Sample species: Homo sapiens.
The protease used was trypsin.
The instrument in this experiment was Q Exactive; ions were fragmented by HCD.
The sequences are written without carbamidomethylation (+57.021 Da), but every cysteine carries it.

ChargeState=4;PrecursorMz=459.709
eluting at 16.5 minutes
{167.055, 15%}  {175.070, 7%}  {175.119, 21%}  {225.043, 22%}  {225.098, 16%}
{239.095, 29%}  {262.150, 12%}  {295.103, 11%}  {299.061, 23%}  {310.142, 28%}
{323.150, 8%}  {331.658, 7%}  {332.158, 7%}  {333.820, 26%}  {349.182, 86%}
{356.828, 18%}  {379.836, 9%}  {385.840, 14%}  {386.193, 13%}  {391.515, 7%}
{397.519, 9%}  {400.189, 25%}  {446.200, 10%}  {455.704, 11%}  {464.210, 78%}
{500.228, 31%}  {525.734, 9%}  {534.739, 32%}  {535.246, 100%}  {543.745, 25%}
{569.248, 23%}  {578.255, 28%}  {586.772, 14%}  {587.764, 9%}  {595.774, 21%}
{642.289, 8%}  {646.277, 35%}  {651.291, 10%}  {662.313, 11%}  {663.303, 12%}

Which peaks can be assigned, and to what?
175.12 y1+; 262.15 y2+; 349.18 y3+; 464.21 y4+; 535.25 y5+; 663.30 y6+; 332.16 y6++; 225.10 b2+; 662.31 b6+; 331.66 b6++; 400.19 b7++; 310.14 b8+++; 500.23 b9++; 333.82 b9+++; 543.75 b10++; 651.29 b12++; 446.20 y4-H2O+; 646.28 y6-NH3+; 455.70 b8-H2O++; 534.74 b10-H2O++; 578.26 b11-H2O++; 642.29 b12-H2O++; 175.07 internal SS

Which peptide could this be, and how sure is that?
HSGSRHHEASSQADSSR (99%)

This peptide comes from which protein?
Filaggrin (FLG, P20930), residues 583 to 599.

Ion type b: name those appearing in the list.
b2, b6, b7, b8, b9, b10 and b12.

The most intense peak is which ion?
At m/z 535.246 the ion is y5+, which denotes the last 5 residues (ADSSR), charge 1+.

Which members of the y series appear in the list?
y1, y2, y3, y4, y5 and y6.